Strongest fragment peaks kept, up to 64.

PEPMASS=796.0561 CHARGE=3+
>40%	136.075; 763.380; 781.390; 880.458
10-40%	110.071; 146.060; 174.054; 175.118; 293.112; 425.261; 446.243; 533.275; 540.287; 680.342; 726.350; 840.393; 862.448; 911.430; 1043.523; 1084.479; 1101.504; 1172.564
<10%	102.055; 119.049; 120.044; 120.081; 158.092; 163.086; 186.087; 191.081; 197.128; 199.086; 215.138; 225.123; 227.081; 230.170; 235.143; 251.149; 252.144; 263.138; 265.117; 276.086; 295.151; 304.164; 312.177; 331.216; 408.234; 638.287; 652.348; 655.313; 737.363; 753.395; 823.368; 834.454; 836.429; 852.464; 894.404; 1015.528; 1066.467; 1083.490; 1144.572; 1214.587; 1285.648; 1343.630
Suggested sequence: (+229.16)-TDSFTVYEIW(+3.99)ANADDLHR (good)
Mods: a TMT 6/10/11-plex tag on the N-terminus and oxidation to kynurenine on W10
Mass error: +1.0 ppm
Explained intensity: 88%
Bonds covered: 17 of 17
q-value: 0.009
Precursor neutral mass: 2385.146 Da
Residues whose order the peaks leave open: none
Marked peaks:
102.055	imm. E
110.071	imm. H
120.081	imm. F
136.075	imm. Y
158.092	y1-NH3
175.118	y1
186.087	int. AN
230.170	cleaved tag
235.143	int. VY-CO
251.149	int. LH
263.138	int. VY
265.117	int. YE-CO
293.112	int. YE
295.151	y2-NH3
304.164	int. IW(+3.99)
312.177	y2
331.216	b1
408.234	y3-NH3
425.261	y3
446.243	b2
533.275	b3
540.287	y4
638.287	y5-NH3
652.348	a4
655.313	y5
680.342	b4
726.350	y6
753.395	a5
763.380	b5-H2O
781.390	b5
823.368	y7-NH3
840.393	y7
852.464	a6
862.448	b6-H2O
880.458	b6
894.404	y8-NH3
911.430	y8
1015.528	a7
1043.523	b7
1083.490	y9-H2O
1084.479	y9-NH3
1101.504	y9
1144.572	a8
1172.564	b8
1214.587	y10
1285.648	b9
1343.630	y11

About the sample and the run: The biological source of the sample is Nematostella vectensis. Sample conditions: material: decellularized mesoglea (extracellular matrix). Protein digestion was performed with trypsin. The instrument used was Q Exactive.